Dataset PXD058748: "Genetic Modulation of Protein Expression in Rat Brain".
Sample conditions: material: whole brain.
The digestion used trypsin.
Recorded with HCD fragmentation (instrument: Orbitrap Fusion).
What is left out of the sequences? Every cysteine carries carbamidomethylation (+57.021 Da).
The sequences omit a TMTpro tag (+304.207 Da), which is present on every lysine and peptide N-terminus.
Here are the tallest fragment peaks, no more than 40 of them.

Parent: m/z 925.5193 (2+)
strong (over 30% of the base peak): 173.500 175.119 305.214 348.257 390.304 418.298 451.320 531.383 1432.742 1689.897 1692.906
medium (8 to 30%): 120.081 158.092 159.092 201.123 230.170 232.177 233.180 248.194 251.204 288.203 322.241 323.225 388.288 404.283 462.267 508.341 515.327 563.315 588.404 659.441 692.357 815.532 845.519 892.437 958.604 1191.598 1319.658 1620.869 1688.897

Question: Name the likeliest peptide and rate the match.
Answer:
  ILGAWLAEETSSLR (0.99)

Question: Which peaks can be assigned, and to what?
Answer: y1-NH3+ at 158.092, imm W at 159.092, y1+ at 175.119, SL internal at 201.123, y2+ at 288.203, intact tag at 305.214, a1+ at 390.304, b1+ at 418.298, y4+ at 462.267, b2+ at 531.383, y5+ at 563.315, b3+ at 588.404, b4+ at 659.441, y6+ at 692.357, b5+ at 845.519, y8+ at 892.437, b6+ at 958.604, y10+ at 1191.598, y12+ at 1319.658, y13+ at 1432.742

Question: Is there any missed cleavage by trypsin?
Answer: None were missed.